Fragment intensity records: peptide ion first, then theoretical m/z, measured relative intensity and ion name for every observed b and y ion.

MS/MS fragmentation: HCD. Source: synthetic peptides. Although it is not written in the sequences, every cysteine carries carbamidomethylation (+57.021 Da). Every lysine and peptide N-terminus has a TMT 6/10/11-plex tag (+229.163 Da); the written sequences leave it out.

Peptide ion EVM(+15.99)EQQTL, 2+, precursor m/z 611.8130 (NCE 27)
990.476, 55 b(6)
862.418, 100 b(5)
734.359, 61 b(4)
605.317, 89 b(3)
458.281, 26 b(2)
361.208, 15 y(3)
359.213, 27 b(1)
233.150, 82 y(2)
132.102, 17 y(1)

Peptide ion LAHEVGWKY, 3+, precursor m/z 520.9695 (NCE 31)
1010.551, 6 y(6)
881.508, 33 y(5)
836.483, 8 b(6)
782.440, 100 y(4)
779.461, 3 b(5)
725.418, 24 y(3)
680.393, 23 b(4)
551.350, 39 b(3)
539.339, 38 y(2)
511.785, 3 b(7)++
418.745, 24 b(6)++
414.291, 31 b(2)
390.234, 18 b(5)++
343.254, 3 b(1)
340.700, 98 b(4)++
276.179, 53 b(3)++
182.081, 2 y(1)

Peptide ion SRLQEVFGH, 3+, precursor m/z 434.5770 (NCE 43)
942.557, 3 b(6)
843.489, 18 b(5)
714.446, 4 b(4)
586.387, 9 b(3)
545.316, 3 b(7)++
473.303, 3 b(2)
471.782, 7 b(6)++
422.248, 49 b(5)++
360.167, 5 y(3)
357.727, 13 b(4)++
317.202, 5 b(1)
293.697, 3 b(3)++
237.155, 9 b(2)++
213.098, 21 y(2)
156.077, 100 y(1)

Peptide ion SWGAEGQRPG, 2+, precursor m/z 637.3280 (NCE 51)
945.463, 2 b(7)
817.404, 7 b(6)
771.374, 7 y(8)
760.383, 19 b(5)
714.353, 4 y(7)
643.316, 3 y(6)
631.340, 49 b(4)
560.303, 91 b(3)
514.273, 27 y(5)
503.282, 27 b(2)
479.230, 2 y(9)++
329.193, 10 y(3)
317.202, 75 b(1)
173.092, 100 y(2)

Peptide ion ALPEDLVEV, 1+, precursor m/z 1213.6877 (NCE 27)
1096.609, 54 b(8)
967.566, 81 b(7)
913.488, 12 y(8)
868.498, 52 b(6)
800.404, 29 y(7)
755.414, 98 b(5)
640.387, 18 b(4)
511.344, 3 b(3)
414.291, 100 b(2)
301.207, 21 b(1)

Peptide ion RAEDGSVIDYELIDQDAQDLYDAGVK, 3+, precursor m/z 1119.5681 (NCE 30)
1666.812, 16 y(13)
1551.785, 20 y(12)
1464.717, 26 b(11)
1377.651, 23 b(22)++
1320.137, 16 b(21)++
1308.700, 41 y(10)
1238.606, 39 b(20)++
1237.663, 31 y(9)
1182.064, 61 b(19)++
1172.611, 52 b(9)
1124.550, 26 b(18)++
1109.604, 54 y(8)
1060.521, 28 b(17)++
1057.584, 26 b(8)
1025.002, 62 b(16)++
994.577, 51 y(7)
967.489, 13 b(15)++
944.500, 15 b(7)
903.460, 93 b(14)++
881.493, 82 y(6)
845.946, 21 b(13)++
789.404, 92 b(12)++
732.862, 87 b(11)++
718.430, 67 y(5)
701.378, 41 b(4)
668.341, 20 b(10)++
603.403, 75 y(4)
586.809, 100 b(9)++
532.366, 48 y(3)
529.296, 13 b(8)++
475.344, 13 y(2)
376.276, 100 y(1)
351.193, 10 b(4)++

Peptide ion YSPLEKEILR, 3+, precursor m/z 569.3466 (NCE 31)
819.445, 16 b(5)
766.460, 84 b(9)++
709.918, 68 b(8)++
690.402, 5 b(4)
657.403, 37 y(9)++
653.376, 100 b(7)++
613.887, 26 y(8)++
588.855, 21 b(6)++
480.266, 21 b(2)
444.297, 32 y(5)++
401.287, 32 y(3)
393.234, 21 b(1)
175.119, 100 y(1)

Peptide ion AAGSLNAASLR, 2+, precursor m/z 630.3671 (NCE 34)
1085.615, 8 b(10)
972.531, 19 b(9)
959.527, 33 y(10)
888.490, 21 y(9)
885.499, 19 b(8)
831.468, 5 y(8)
814.462, 18 b(7)
744.436, 11 y(7)
743.425, 26 b(6)
631.352, 17 y(6)
629.382, 24 b(5)
517.309, 12 y(5)
516.298, 24 b(4)
446.272, 6 y(4)
429.266, 15 b(3)
375.235, 11 y(3)
372.722, 9 y(7)++
372.244, 21 b(2)
301.207, 67 b(1)
288.203, 10 y(2)
175.119, 100 y(1)